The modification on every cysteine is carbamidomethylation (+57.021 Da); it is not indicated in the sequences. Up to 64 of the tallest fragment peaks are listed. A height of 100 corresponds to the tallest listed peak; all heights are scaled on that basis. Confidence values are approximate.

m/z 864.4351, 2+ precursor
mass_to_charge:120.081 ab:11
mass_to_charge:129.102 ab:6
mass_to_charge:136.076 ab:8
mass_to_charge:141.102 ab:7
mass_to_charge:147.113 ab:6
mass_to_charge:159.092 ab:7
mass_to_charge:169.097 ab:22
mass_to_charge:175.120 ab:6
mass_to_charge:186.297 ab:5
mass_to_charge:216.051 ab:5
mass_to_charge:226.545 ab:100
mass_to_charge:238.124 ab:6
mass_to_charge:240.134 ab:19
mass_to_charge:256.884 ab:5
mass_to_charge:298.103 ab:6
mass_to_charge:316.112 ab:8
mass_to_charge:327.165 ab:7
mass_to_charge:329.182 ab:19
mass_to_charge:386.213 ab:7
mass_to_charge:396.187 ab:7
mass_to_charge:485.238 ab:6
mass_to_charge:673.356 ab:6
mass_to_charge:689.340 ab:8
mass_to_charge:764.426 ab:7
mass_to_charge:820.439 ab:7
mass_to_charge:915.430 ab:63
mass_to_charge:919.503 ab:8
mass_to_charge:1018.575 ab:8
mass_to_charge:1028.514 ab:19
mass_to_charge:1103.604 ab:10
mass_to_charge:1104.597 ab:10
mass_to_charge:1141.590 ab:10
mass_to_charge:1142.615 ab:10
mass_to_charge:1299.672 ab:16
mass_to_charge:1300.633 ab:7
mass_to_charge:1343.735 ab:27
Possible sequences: {"EADLGTLLPEWEAQR": 0.99}
Formula: C76H118N20O26
Mass error: +1.8 ppm
Explained intensity: 31%
Bond coverage: 7 of 14
Source protein: Structural maintenance of chromosomes protein (FOMPIDRAFT_1037945, S8DX93)
Residues: 342-356
Precursor neutral mass: 1726.856 Da
Order not fixed by the main ion series: E1-D3, G5-T6, P9-E10, W11-Q14
Ions assigned: 159.092: immonium W, 175.120: y1, 298.103: b3-H2O, 316.112: b3, 485.238: y4-H2O, 689.340: y5, 915.430: y7, 1028.514: y8, 1141.590: y9, 1299.672: y11

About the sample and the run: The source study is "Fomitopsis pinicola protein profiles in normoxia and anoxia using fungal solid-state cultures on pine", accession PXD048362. The specimen is from Fomitopsis pinicola. Digest: trypsin. Source instrument: Orbitrap Exploris 480.